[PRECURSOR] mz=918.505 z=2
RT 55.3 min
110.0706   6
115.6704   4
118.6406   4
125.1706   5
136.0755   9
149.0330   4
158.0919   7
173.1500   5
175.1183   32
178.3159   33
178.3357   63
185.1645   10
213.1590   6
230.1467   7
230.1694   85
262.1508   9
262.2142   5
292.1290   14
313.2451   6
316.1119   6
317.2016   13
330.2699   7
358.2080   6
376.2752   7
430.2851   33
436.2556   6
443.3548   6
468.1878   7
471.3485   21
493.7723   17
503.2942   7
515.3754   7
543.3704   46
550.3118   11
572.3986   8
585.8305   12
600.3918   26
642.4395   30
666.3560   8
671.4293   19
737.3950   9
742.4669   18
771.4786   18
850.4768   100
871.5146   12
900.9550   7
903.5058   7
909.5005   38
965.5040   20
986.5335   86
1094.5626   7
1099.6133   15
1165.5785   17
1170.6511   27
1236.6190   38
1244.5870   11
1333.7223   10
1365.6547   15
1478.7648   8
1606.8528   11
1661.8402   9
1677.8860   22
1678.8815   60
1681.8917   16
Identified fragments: 136.0755: imm Y; 158.0919: y1-NH3; 175.1183: y1; 230.1694: tag ion; 262.1508: y2; 292.1290: int(YQ); 316.1119: int(AED); 330.2699: a1; 358.2080: y3-NH3; 443.3548: a2; 471.3485: b2; 493.7723: b7++; 503.2942: y4; 550.3118: b8++; 572.3986: a3; 585.8305: b9++; 600.3918: b3; 666.3560: y5; 671.4293: b4; 737.3950: y6; 742.4669: b5; 850.4768: y7; 871.5146: b6; 909.5005: precursor-H2O++; 965.5040: y8; 986.5335: b7; 1094.5626: y9; 1099.6133: b8; 1165.5785: y10; 1170.6511: b9; 1236.6190: y11; 1333.7223: b10; 1365.6547: y12; 1478.7648: y13
Assignment: K[TMT6plex]LEAAEDIAYQLSR [probable, 90%]; or [TMT6plex]-KLEAAEDIAYQLSR [unlikely, 5%]
Modified residues: a TMT 6/10/11-plex tag on K1
Formula: C78[13C]4H135N20[15N]O26
Explained intensity: 61%
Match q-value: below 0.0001
Protein: Prohibitin 1 (PHB1, P35232)
Location: 240-253
Order not fixed by the main ion series: Q11-L12

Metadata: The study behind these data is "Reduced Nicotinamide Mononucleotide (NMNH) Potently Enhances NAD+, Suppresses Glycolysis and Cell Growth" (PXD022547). The analysed material came from Homo sapiens. Recorded for this sample: material: cultured cells. Proteolysis was carried out with trypsin. The spectra come from Orbitrap Fusion Lumos, and fragmentation was by HCD.